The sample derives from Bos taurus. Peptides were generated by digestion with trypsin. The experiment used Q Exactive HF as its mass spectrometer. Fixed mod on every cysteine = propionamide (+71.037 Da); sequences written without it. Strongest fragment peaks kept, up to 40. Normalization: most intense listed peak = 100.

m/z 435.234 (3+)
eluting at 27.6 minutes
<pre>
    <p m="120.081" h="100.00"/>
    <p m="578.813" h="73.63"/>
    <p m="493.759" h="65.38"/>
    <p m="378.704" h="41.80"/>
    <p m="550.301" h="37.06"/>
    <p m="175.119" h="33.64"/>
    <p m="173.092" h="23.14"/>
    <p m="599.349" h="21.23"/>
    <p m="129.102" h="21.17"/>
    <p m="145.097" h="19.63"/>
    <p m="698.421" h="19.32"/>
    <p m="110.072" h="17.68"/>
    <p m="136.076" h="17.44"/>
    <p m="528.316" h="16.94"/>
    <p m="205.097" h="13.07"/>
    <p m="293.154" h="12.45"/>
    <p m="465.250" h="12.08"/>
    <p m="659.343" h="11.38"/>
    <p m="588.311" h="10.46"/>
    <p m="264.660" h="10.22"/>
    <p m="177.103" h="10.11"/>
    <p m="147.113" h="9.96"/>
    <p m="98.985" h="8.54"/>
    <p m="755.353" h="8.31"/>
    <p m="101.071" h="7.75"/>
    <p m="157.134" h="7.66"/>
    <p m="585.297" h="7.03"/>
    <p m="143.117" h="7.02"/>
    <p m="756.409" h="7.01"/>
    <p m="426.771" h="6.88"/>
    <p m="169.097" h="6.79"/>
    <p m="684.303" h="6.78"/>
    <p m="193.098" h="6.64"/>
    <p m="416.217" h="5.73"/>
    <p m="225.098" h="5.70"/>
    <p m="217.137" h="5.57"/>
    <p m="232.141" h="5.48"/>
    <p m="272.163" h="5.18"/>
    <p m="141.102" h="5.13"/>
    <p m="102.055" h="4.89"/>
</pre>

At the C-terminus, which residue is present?
Arginine (R).

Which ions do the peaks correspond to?
* 101.071 = immonium Q
* 102.055 = immonium E
* 120.081 = immonium F
* 175.119 = y1
* 177.103 = a2
* 205.097 = b2
* 465.250 = y8++
* 493.759 = y9++
* 550.301 = y10++
* 578.813 = y11++
* 585.297 = b6-NH3

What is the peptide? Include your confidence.
FGLGVQNEAGRR
Confidence in the match: very strong, 99%

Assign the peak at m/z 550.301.
The ion y10++ accounts for m/z 550.301: the last 10 residues (LGVQNEAGRR), charge 2+.

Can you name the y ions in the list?
y1, y8, y9, y10 and y11.

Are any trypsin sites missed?
1, after R11.